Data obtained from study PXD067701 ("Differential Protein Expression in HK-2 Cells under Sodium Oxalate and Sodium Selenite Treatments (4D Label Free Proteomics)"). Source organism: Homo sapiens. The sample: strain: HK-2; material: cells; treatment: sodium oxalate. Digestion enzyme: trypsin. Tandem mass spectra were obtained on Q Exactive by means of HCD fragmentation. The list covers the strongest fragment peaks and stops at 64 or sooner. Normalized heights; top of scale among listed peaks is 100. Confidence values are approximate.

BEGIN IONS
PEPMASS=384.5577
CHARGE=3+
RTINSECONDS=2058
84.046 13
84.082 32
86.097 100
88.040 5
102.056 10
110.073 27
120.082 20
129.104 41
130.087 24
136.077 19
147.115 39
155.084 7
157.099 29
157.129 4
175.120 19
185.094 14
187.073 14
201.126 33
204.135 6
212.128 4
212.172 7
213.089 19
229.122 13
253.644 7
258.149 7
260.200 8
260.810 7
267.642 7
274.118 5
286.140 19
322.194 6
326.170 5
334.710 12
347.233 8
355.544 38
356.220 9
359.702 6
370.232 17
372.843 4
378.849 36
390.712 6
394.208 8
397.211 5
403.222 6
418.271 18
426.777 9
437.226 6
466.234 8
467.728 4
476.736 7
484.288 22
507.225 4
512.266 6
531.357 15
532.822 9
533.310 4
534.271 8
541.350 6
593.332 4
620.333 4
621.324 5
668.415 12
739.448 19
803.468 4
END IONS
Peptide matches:
1) SPDIAHLASLK (99%)
PTMs: none; Molecular formula: C51H86N14O16; Error: +14.4 ppm; Intensity explained: 66%; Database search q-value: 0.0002; Taxon: Homo sapiens; Measured neutral mass: 1150.651 Da
Assigned peaks: 84.082: imm K-NH3, 86.097: imm L/I, 88.040: imm D, 110.073: imm H, 129.104: y1-H2O, 130.087: y1-NH3, 147.115: y1, 157.099: a2, 185.094: b2, 201.126: y4-NH3++, 213.089: internal-PD, 229.122: internal-DI, 260.200: y2, 322.194: internal-IAH, 334.710: y6++, 347.233: y3, 355.544: y10+++, 370.232: y7++, 394.208: b8-H2O++, 397.211: internal-PDIA, 403.222: b8++, 418.271: y4, 426.777: y8++, 466.234: b5-H2O, 484.288: y9++, 531.357: y5, 534.271: internal-PDIAH, 668.415: y6, 739.448: y7